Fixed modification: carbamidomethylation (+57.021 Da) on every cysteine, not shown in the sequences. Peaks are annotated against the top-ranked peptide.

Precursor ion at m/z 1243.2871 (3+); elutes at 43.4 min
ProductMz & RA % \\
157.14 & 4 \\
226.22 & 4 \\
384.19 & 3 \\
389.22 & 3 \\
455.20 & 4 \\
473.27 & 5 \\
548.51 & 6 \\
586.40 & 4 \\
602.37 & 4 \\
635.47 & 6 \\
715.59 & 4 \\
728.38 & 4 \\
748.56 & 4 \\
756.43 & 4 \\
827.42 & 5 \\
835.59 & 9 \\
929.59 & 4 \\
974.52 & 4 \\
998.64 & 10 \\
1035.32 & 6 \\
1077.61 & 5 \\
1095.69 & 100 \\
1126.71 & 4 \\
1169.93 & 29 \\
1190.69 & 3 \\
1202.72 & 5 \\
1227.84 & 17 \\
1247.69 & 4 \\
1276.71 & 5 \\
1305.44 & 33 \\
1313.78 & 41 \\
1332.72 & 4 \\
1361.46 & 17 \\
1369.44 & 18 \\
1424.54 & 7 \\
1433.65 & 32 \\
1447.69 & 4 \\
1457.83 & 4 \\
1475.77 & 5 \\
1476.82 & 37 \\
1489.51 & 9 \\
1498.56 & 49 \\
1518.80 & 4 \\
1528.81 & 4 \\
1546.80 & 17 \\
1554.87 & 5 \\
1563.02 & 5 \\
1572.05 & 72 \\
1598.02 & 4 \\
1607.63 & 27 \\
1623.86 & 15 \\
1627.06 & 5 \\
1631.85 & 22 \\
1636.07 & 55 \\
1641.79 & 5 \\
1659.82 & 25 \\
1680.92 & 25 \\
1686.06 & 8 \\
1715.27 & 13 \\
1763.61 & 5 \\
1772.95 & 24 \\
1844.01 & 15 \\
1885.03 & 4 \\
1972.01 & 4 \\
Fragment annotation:
m/z 548.51: y9++
m/z 586.40: b7
m/z 635.47: y5
m/z 748.56: y6
m/z 835.59: y7
m/z 998.64: y8
m/z 1035.32: y17++
m/z 1077.61: y9-H2O
m/z 1095.69: y9
m/z 1126.71: b21++
m/z 1169.93: y19++
m/z 1247.69: a13
m/z 1276.71: y21++
m/z 1305.44: y22++
m/z 1313.78: y11
m/z 1369.44: y23++
m/z 1433.65: y24++
m/z 1476.82: y12
m/z 1489.51: y25-H2O++
m/z 1498.56: y25++
m/z 1518.80: a15
m/z 1528.81: b15-H2O
m/z 1546.80: b15
m/z 1563.02: y26-H2O++
m/z 1572.05: y26++
m/z 1607.63: y27++
m/z 1623.86: y13
m/z 1627.06: y28-H2O++
m/z 1631.85: a16
m/z 1636.07: y28++
m/z 1641.79: b16-H2O
m/z 1659.82: b16
m/z 1680.92: y14
m/z 1715.27: y30++
m/z 1763.61: y31-H2O++
m/z 1844.01: y15
m/z 1885.03: b18
m/z 1972.01: y16
Putative peptide: AIDGTGAFEEQGVDRIPQYGFYAFPYSIYIIAR (prob. 99%)
Bonds covered: 23 of 32
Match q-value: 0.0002
Neutral mass: 3726.839 Da
Order taken from the database: A1-D3, G4-T5, V13-D14, A23-F24, Y29-R33

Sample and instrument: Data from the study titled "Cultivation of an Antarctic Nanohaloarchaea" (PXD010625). The sample: run type: fraction series; organism: Candidatus Nanohaloarchaeum antarcticus with Halorubrum lacusprofundi (enrichment co-culture); material: cells (whole cell protein extract); extract: SDS-PAGE gel slice, in-gel trypsin digest; fraction: gel slice below 52 kDa. enzyme=trypsin. Acquisition instrument: Orbitrap Fusion Lumos. Fragment m/z values are accurate only to about 0.5.